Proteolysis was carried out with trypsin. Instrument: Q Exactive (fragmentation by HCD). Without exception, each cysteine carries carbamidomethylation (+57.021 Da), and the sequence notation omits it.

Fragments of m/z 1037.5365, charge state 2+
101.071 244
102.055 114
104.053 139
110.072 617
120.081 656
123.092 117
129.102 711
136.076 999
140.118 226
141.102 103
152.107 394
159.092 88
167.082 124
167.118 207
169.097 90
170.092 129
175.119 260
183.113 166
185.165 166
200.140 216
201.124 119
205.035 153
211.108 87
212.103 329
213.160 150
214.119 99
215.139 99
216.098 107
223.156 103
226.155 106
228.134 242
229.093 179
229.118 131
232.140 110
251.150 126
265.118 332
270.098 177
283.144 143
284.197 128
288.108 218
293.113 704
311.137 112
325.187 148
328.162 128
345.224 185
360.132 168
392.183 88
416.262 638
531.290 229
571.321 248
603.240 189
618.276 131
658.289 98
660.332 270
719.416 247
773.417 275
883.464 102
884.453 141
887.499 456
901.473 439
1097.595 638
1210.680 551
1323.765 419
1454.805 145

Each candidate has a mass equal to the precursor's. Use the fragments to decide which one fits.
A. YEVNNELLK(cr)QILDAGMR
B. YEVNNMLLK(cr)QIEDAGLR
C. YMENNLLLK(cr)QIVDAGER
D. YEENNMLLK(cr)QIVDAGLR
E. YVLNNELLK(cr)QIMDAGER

B, that is, YEVNNMLLK(cr)QIEDAGLR.

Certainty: 0.99
Identified fragments: 136.076: Y immonium, 293.113: b2, 416.262: y4, 1097.595: y9, 1210.680: y10, 901.473: y8, 1323.765: y11, 265.118: a2, 773.417: y7, 660.332: y6, 175.119: y1, 101.071: Q immonium, 531.290: y5, 603.240: b5-NH3, 345.224: y3, 229.093: internal NN, 360.132: internal NNM, 325.187: internal K(cr)Q, 1454.805: y12, 884.453: y8-NH3, 104.053: M immonium, 229.118: internal EV, 328.162: internal VNN, 201.124: internal EV-CO, 102.055: E immonium, 883.464: y8-H2O, 214.119: internal VN, 392.183: b3, 211.108: internal EV-H2O